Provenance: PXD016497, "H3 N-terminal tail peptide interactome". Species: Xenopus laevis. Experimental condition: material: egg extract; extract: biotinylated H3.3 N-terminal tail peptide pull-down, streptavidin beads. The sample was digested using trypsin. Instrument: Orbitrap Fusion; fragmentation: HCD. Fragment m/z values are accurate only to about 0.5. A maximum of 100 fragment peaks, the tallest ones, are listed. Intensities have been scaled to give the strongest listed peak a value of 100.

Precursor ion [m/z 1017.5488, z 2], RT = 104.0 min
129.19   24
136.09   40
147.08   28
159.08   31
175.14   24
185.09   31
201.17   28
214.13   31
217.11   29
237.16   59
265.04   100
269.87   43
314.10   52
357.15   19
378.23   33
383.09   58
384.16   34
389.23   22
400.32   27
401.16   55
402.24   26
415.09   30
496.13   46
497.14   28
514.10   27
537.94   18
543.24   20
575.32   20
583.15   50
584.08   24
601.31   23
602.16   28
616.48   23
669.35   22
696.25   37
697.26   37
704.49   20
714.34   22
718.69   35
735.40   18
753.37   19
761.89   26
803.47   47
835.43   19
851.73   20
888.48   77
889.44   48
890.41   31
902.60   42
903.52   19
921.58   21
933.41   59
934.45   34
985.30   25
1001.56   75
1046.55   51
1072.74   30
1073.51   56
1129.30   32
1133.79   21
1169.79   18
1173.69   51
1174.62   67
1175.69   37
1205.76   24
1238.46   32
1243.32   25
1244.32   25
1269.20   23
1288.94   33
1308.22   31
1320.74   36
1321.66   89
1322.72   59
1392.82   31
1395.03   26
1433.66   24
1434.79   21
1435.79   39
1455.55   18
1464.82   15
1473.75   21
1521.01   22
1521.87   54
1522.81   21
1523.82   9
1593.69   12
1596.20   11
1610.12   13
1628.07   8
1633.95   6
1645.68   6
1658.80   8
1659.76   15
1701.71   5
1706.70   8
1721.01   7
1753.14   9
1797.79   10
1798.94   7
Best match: [+42.0106]-AAESLSLFTAIGLSEQKAR (prob. 0.99)
Modified residues: acetylation on the N-terminus
Elemental formula: C89H148N24O30
Monoisotopic mass: 2033.0793 Da
Precursor mass error: +1.8 ppm
Share of listed intensity explained: 24%
Measured neutral mass: 2033.083 Da
Peak identities:
888.48  y8
1001.56  y9
383.09  b4-18
401.16  b4
314.10  b3
1173.69  y11
889.44  y8 13C
696.25  b7-18
1320.74  y12
185.09  b2
1072.74  y10
514.10  b5
1433.66  y13
175.14  y1
601.31  b6
714.34  b7
1434.79  y13 13C
357.15  y3-17
1721.01  y16
1633.95  y15